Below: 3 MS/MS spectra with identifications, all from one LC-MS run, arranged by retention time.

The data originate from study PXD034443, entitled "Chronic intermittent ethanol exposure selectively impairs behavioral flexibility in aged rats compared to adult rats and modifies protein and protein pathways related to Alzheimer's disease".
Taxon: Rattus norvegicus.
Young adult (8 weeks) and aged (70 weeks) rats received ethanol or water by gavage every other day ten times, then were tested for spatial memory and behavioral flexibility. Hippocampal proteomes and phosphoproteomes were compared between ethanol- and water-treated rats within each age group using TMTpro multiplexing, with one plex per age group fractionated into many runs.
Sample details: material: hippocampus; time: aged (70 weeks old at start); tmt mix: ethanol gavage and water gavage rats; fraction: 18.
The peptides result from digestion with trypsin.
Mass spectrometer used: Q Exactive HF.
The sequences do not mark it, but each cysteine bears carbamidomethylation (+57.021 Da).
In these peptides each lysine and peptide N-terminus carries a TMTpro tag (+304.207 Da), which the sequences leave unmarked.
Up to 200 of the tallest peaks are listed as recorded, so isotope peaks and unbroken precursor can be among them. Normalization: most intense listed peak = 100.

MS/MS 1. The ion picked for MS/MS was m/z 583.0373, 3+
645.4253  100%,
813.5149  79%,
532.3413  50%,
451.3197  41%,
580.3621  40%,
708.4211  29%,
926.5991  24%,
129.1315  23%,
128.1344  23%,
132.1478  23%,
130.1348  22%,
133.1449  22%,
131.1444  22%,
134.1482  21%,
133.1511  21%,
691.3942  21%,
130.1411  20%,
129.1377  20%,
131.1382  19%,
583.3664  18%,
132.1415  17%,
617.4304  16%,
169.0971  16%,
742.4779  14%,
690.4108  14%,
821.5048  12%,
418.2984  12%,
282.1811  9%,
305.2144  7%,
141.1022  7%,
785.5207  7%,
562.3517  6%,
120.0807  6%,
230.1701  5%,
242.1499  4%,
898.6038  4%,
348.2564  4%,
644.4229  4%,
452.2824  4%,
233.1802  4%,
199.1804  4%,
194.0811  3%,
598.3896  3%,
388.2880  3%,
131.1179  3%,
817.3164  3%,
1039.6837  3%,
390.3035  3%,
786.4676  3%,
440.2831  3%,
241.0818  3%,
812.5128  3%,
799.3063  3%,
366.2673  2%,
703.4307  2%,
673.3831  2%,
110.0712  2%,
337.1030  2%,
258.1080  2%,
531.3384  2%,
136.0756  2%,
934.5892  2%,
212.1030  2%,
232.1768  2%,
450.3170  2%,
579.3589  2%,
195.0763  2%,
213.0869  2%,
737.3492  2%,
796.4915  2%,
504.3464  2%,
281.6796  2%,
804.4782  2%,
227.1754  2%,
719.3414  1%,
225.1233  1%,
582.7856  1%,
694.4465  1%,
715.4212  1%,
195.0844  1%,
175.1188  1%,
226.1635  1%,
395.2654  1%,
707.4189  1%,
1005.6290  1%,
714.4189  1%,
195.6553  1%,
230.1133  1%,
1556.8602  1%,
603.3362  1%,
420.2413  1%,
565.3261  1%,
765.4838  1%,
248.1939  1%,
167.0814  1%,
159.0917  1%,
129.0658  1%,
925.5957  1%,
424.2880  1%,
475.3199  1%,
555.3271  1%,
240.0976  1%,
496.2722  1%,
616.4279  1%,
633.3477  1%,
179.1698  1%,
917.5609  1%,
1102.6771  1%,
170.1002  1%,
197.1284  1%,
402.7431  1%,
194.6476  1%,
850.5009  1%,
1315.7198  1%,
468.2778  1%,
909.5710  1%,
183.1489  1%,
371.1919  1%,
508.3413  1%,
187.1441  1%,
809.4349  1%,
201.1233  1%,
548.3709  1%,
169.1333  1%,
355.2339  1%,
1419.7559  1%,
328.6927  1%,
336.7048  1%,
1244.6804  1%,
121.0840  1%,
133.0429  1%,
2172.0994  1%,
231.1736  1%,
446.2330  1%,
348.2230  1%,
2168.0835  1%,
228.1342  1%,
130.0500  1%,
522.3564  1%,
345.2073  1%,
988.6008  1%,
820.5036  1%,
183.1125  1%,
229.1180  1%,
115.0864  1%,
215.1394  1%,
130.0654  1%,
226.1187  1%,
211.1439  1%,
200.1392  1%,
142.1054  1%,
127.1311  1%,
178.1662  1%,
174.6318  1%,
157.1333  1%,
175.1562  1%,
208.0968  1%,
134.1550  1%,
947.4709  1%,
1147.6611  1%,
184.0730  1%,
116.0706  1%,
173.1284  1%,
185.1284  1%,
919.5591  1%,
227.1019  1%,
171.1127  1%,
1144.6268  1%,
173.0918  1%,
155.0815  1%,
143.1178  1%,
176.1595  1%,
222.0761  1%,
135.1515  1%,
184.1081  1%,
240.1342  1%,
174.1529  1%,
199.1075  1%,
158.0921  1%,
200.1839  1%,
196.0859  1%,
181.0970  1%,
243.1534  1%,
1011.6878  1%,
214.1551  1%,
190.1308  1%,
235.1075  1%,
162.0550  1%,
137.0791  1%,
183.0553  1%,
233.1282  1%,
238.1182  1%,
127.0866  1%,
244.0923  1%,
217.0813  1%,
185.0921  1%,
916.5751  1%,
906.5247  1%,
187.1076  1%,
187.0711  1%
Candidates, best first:
- INIPALLQEK (99%)
Ions assigned: reporter ion 127.13, reporter ion 128.13, reporter ion 129.13, reporter ion 129.14, reporter ion 130.13, reporter ion 130.14, reporter ion 131.14, reporter ion 131.14, reporter ion 132.14, reporter ion 132.15, reporter ion 133.14, reporter ion 133.15, reporter ion 134.15, reporter ion 134.16, reporter ion 135.15, int. PA-CO 141.10, int. PA-CO isotope 142.11, int. AL-CO 157.13, int. PA 169.10, int. PA isotope 170.10, int. IP-CO 183.15, int. AL 185.13, int. LL-CO 199.18, int. NI-CO 200.14, int. LL-CO isotope 200.18, int. IP 211.14, int. LQ-CO 214.16, y1++ 226.16, int. LL 227.18, int. NI 228.13, int. QE-CO 230.11, int. QE-H2O 240.10, int. LQ 242.15, int. LQ isotope 243.15, int. QE 258.11, y2-H2O++ 281.68, int. IPA 282.18, whole tag 305.21, int. LLQ 355.23, int. LQE 371.19, a1 390.30, int. IPAL 395.27, y4-NH3++ 402.74, b1 418.30, y1 451.32, a2 504.35, b2 532.34, y2-H2O 562.35, y2 580.36, a3 617.43, b3 645.43, y3-H2O 690.41, y3-NH3 691.39, y3 708.42, b4 742.48, a5 785.52, b5-NH3 796.49, y4-NH3 804.48, b5 813.51, y4 821.50, a6 898.60, b6-NH3 909.57, y5-H2O 916.58, y5-NH3 917.56, b6 926.60, y5 934.59, y6-NH3 988.60, y6 1005.63, a7 1011.69, b7 1039.68, y7 1102.68

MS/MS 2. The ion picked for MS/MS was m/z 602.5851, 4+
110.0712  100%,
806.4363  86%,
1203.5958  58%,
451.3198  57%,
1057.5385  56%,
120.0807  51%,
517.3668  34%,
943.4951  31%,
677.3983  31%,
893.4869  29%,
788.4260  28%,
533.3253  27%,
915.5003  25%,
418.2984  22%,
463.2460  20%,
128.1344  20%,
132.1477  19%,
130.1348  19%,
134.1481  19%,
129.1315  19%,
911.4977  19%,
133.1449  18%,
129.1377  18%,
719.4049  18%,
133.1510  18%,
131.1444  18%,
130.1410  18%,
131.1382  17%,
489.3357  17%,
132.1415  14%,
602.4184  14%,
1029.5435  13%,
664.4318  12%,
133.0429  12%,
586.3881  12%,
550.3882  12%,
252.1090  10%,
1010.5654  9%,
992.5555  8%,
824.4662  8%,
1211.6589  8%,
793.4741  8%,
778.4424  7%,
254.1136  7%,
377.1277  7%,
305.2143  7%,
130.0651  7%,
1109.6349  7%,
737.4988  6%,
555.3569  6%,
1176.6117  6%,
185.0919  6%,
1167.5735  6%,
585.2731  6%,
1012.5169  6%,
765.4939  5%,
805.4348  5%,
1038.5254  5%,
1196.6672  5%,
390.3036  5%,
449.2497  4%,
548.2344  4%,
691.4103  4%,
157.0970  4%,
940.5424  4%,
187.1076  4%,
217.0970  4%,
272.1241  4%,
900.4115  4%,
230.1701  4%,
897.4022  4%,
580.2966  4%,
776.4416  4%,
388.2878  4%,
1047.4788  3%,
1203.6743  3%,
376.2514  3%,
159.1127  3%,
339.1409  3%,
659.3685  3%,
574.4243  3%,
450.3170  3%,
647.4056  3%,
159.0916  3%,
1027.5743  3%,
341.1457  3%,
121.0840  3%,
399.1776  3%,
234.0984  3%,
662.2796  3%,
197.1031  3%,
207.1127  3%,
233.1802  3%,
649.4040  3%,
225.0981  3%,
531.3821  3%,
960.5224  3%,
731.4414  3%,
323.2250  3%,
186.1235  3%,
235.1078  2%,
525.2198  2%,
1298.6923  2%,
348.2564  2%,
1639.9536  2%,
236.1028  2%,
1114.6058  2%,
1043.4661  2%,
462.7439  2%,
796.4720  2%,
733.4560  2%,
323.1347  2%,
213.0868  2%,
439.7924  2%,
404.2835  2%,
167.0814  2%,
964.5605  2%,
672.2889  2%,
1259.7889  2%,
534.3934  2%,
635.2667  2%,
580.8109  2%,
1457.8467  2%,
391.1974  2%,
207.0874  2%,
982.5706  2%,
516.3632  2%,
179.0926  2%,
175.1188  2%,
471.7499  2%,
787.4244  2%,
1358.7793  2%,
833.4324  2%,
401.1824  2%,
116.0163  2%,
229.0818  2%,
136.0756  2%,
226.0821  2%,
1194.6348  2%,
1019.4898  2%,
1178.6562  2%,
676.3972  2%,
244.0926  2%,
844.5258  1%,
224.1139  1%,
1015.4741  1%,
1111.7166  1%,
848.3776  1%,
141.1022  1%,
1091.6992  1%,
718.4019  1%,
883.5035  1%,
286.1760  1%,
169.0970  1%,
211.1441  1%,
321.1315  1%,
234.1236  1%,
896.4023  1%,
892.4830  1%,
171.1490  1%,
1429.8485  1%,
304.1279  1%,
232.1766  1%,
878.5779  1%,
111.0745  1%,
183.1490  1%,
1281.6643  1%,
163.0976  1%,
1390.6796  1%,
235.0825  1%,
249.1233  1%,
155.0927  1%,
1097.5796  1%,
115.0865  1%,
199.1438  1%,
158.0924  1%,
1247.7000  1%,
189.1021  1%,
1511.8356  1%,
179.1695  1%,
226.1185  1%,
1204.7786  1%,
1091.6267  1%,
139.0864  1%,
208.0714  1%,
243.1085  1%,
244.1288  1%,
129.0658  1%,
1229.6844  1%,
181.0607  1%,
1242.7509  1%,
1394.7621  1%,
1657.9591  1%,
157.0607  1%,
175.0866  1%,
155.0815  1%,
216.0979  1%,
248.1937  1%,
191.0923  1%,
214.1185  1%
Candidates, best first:
- LVCFSVVSPSSFENVK (99%)
Ions assigned: F immonium 120.08, F immonium isotope 121.08, reporter ion 128.13, reporter ion 129.13, reporter ion 129.14, reporter ion 130.13, reporter ion 130.14, reporter ion 131.14, reporter ion 131.14, reporter ion 132.14, reporter ion 132.15, C(cam) immonium 133.04, reporter ion 133.14, reporter ion 133.15, reporter ion 134.15, int. SPS-H2O 254.11, int. SPS 272.12, int. SVV 286.18, whole tag 305.21, a1 390.30, b1 418.30, y1 451.32, b2 517.37, int. PSSFE 548.23, y2 550.39, y3-NH3 647.41, a3 649.40, int. PSSFEN 662.28, y3 664.43, b3 677.40, y4-NH3 776.44, y4 793.47, a4 796.47, b4 824.47, a5 883.50, b5-H2O 893.49, b5 911.50, y5 940.54, a6 982.57, b6-H2O 992.56, b6 1010.57, y6 1027.57, b7-H2O 1091.63, y7-NH3 1097.58, b7 1109.63, y7 1114.61, b8-H2O 1178.66, y8-NH3 1194.63, b8 1196.67, y8 1211.66, y9-NH3 1281.66, y9 1298.69

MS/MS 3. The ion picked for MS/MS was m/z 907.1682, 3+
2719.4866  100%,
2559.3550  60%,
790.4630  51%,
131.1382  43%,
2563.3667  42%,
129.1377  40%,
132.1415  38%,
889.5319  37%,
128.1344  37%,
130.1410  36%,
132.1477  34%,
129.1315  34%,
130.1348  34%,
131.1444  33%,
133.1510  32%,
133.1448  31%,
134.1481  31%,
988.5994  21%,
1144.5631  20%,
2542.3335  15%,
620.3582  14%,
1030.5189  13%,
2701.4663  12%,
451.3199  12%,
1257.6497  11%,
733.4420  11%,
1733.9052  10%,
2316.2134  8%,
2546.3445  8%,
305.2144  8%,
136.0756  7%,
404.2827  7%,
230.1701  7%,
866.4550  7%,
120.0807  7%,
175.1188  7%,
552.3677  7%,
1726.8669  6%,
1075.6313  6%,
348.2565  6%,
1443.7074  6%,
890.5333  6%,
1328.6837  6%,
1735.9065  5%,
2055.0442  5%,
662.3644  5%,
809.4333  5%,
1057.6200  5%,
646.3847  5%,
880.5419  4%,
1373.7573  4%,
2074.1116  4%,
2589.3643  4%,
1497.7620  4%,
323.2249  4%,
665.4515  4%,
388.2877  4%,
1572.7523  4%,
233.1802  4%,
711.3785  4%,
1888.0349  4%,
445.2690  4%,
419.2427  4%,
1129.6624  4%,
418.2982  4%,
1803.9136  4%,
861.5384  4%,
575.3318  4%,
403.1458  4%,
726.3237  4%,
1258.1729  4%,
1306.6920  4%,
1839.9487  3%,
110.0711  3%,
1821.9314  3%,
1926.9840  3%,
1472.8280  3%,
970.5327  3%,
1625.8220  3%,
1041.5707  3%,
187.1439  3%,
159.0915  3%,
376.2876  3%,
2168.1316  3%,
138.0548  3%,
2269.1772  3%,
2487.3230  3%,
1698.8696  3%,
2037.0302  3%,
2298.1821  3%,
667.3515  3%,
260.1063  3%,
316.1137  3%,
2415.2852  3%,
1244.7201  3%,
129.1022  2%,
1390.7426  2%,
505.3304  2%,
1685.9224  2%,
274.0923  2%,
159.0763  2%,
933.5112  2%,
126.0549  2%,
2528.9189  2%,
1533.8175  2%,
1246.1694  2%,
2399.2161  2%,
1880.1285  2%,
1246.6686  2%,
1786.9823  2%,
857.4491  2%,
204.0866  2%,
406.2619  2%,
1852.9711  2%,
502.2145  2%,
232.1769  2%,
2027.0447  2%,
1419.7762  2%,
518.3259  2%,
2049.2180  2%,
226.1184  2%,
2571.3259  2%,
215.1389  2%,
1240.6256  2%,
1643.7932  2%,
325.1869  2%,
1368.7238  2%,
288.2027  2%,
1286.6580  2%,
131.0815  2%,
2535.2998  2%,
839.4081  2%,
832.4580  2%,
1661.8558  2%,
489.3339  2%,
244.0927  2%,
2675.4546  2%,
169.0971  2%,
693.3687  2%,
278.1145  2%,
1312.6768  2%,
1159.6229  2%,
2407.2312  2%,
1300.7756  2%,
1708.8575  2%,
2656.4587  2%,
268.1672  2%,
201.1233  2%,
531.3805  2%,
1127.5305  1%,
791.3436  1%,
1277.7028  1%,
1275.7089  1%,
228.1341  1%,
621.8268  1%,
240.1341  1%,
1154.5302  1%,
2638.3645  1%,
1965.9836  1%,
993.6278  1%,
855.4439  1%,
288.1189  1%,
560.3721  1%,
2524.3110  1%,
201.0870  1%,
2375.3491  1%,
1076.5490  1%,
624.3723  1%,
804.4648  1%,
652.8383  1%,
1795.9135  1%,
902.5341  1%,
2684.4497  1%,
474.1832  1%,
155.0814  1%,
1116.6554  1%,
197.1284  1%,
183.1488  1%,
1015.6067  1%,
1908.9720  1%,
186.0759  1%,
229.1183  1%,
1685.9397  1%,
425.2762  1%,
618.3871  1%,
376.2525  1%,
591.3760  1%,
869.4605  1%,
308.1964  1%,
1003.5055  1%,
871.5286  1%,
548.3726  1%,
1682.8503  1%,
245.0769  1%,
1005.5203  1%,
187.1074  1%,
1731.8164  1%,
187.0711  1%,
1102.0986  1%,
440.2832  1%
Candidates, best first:
- VNQWTTNVVEQTLSQLTK, carrying a sodium ion in place of a proton (+21.982 Da) at an undetermined site (90%)
Ions assigned: reporter ion 128.13, reporter ion 129.13, reporter ion 129.14, reporter ion 130.13, reporter ion 130.14, reporter ion 131.14, reporter ion 131.14, reporter ion 132.14, reporter ion 132.15, reporter ion 133.14, reporter ion 133.15, reporter ion 134.15, W immonium 159.09, whole tag 305.21, a1 376.29, b1 404.28, y1 451.32, b2 518.33, y2 552.37, a3 618.39, b3 646.38, y3 665.45, a4 804.46, b4 832.46, y5 880.54, b5 933.51, y6 993.63, y9 1373.76, y10 1472.83, b10 1497.76, b11 1625.82, y12 1685.92, a12 1698.87, b12-H2O 1708.86, b12 1726.87, y13 1786.98, b13-H2O 1821.93, b13 1839.95, y14 1888.03, b14-H2O 1908.97, b14 1926.98, a15 2027.04, b15-H2O 2037.03, b15 2055.04, y15 2074.11, b16 2168.13, b17 2269.18, y17 2316.21, precursor 2719.49